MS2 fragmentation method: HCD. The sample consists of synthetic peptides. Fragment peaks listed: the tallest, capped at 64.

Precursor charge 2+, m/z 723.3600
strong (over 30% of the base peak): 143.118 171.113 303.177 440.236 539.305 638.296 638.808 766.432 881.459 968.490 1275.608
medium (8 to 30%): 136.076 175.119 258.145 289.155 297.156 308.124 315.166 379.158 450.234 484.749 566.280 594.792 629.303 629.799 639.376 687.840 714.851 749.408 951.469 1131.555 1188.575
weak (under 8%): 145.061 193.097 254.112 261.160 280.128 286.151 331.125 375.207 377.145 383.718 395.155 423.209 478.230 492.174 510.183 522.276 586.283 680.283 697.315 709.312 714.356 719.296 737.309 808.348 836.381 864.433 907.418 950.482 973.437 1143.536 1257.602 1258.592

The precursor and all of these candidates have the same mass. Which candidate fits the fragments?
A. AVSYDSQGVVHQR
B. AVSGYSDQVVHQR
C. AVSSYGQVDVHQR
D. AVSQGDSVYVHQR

B, i.e. AVSGYSDQVVHQR.

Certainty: secure, 99%
Labelled peaks: {"y1": 175.12, "y2": 303.18, "y3": 440.24, "y4": 539.31, "y6": 766.43, "y6²⁺": 383.72, "y7": 881.46, "y8": 968.49, "y8²⁺": 484.75, "y9": 1131.56, "y9²⁺": 566.28, "y10": 1188.58, "y10²⁺": 594.79, "y11": 1275.61, "y12²⁺": 687.84, "b2": 171.11, "b3": 258.15, "b4": 315.17, "b5": 478.23, "b7": 680.28, "b8": 808.35, "b9": 907.42, "b11": 1143.54, "y2-NH3": 286.15, "y3-NH3": 423.21, "y4-NH3": 522.28, "y6-NH3": 749.41, "y6-NH3²⁺": 375.21, "y7-NH3": 864.43, "y8-H2O": 950.48, "y8-NH3": 951.47, "y10-NH3²⁺": 586.28, "y11-H2O": 1257.60, "y11-NH3": 1258.59, "y11-H2O²⁺": 629.30, "y11-NH3²⁺": 629.80, "b4-H2O": 297.16, "a2": 143.12, "a5": 450.23, "parent-H2O²⁺": 714.36, "parent-NH3²⁺": 714.85, "internal SG": 145.06, "internal SGY": 308.12, "internal SDQ": 331.13, "internal SGYS": 395.16, "Y immonium": 136.08}